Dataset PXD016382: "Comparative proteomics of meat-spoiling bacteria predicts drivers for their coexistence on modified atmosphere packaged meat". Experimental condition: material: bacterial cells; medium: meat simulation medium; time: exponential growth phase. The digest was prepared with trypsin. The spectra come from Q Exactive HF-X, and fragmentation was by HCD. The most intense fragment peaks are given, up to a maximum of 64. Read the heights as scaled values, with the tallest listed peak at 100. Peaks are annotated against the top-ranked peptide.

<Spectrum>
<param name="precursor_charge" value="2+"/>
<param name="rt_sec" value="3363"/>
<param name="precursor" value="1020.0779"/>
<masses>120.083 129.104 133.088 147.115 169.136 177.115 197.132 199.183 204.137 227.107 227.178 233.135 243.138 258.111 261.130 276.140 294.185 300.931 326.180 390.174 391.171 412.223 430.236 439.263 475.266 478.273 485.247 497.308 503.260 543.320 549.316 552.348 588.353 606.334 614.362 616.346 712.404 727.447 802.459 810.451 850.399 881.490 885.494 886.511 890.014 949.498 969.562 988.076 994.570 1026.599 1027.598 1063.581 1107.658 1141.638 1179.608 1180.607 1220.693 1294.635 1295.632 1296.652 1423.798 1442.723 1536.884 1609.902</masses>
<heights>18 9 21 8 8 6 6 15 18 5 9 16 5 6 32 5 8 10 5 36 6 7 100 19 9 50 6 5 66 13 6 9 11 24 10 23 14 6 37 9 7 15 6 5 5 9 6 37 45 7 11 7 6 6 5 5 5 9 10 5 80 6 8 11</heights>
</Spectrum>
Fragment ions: y1 +K = 147.115 | y2 +G = 204.137 | y4 +PE = 430.236 | y5 +L = 543.320 | y6 +A = 614.362 | y7 +I = 727.447 | y10 +GLE = 1026.599 | y14 = 1423.798 | y14++ = 712.404 | y15 +L = 1536.884 | y17++ +EL = 890.014 | b2 +M(ox)I = 261.130 | b3 +E = 390.174 | b4 +L = 503.260 | b5 +L = 616.346 | b15 = 1609.902 | y1-H2O = 129.104 | y4-H2O = 412.223 | b2-CH4SO = 197.132 | b4-CH4SO = 439.263 | b4-H2O = 485.247 | b5-CH4SO = 552.348 | b8-NH3 = 881.490 | a2 = 233.135 | a4 = 475.266 | a5 = 588.353 | precursor-CH4SO++ = 988.076 | int. LL-CO = 199.183 | int. PE = 227.107 | int. LL = 227.178 | int. IE = 243.138
Possible peptides:
1) M(ox)IELLPGKDGLEIALPEGK (secure, 99%)
PTMs: oxidation on M1; Chemical formula: C91H155N21O29S; Mass error: +19.2 ppm; Intensity explained: 62%; Bonds covered: 11 of 18; Neutral mass: 2038.141 Da; Order not shown by the fragments: M1-I2, P6-D9, G10-E12, P16-E17